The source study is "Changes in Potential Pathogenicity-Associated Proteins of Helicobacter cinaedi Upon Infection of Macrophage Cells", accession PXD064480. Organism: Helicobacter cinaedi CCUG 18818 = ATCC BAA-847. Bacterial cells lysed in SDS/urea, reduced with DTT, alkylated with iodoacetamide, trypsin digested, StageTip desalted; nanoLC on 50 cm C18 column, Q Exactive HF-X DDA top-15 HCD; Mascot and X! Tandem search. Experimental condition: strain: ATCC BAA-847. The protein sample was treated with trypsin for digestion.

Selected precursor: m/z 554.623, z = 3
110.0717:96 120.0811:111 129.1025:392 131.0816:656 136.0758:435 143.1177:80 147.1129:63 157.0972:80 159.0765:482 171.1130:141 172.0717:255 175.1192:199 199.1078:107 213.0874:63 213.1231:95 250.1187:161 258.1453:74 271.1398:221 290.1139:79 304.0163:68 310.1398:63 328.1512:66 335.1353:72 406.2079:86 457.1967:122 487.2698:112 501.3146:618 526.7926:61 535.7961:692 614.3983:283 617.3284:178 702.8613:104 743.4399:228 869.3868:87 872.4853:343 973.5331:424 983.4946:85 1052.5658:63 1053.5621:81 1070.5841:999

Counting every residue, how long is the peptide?
15 amino acid residues.

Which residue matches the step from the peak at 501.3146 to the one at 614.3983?
The residue matching the gap of 113.0837 is leucine or isoleucine (L/I), residue mass 113.0841.

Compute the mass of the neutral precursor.
In daltons, 1660.847, from (m/z − 1.00728) × 3.

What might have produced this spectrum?
SAVGNYPTEELPTKR
Assignment confidence: 0.99

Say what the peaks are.
175.1192  y1
501.3146  y4
614.3983  y5
743.4399  y6
872.4853  y7
973.5331  y8
487.2698  y8²⁺
1070.5841  y9
535.7961  y9²⁺
617.3284  y10²⁺
702.8613  y12²⁺
159.0765  b2
258.1453  b3
1052.5658  y9-H2O
1053.5621  y9-NH3
526.7926  y9-H2O²⁺
131.0816  a2
129.1025  internal-VG-CO
143.1177  internal-AV-CO
157.0972  internal-VG
171.1130  internal-AV
172.0717  internal-GN
199.1078  internal-PT
271.1398  internal-VGN
310.1398  internal-PTE-H2O
328.1512  internal-PTE
335.1353  internal-GNY
457.1967  internal-PTEE
136.0758  immonium Y

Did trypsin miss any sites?
Uncut after K14; total 1.